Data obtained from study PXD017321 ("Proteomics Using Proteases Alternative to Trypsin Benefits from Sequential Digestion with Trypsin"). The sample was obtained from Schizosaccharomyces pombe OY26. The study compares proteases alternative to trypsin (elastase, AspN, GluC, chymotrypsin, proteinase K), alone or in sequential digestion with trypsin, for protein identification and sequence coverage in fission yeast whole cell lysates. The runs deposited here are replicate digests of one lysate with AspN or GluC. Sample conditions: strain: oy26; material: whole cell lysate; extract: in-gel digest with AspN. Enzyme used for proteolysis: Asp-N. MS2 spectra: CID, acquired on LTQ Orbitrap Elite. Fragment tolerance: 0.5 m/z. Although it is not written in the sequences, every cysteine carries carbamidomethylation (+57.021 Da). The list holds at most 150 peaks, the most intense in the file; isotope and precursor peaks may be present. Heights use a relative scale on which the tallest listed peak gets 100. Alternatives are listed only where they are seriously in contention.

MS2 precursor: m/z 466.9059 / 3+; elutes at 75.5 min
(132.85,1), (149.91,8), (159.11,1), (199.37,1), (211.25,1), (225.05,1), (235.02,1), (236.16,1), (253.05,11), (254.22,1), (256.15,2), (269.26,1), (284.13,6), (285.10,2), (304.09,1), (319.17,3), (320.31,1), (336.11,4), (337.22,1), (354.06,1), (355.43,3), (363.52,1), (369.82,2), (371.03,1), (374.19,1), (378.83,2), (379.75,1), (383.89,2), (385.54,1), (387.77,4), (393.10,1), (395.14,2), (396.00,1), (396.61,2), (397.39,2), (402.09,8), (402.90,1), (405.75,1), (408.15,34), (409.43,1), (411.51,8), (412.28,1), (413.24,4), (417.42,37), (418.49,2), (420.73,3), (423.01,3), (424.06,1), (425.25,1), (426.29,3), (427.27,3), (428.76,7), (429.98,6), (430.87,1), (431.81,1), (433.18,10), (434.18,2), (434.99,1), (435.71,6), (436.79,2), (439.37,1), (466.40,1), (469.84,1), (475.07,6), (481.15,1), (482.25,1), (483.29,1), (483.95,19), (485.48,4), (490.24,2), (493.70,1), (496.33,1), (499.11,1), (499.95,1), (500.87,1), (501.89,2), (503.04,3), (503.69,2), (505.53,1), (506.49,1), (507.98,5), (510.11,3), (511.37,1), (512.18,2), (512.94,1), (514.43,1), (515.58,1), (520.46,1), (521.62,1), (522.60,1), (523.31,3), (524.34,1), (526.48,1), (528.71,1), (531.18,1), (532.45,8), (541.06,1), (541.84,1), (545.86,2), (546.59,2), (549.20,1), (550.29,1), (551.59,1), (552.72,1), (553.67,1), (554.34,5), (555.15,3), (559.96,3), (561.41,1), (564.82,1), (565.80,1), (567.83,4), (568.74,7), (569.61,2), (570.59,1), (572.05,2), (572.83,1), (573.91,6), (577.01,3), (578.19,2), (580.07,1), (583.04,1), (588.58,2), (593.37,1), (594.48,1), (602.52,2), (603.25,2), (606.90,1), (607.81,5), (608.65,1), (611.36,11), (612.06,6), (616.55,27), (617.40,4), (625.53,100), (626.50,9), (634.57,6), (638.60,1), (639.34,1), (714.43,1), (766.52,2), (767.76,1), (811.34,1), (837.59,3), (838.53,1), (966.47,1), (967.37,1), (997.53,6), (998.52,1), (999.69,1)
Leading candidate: DHCAKKLLPWM
Match confidence: very strong
Elemental formula: C63H99N17O15S2
Calculated monoisotopic mass: 1397.6948 Da
Precursor error: +0.8 ppm
Matched intensity: 41%
Bond coverage: 5 of 10
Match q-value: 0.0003
From protein: Fructose-bisphosphate aldolase (fba1, P36580)
Location: 108-118
Precursor neutral mass: 1397.696 Da
Labelled peaks: y1+ (149.91); b2+ (253.05); y2+ (336.11); b10+++ (417.42); y3+ (433.18); y3+ M+1 (434.18); b4+ or b8++ (483.95); y9++ (573.91); b5+ (612.06); b10-H2O++ or b10-NH3++ (616.55); b10++ (625.53)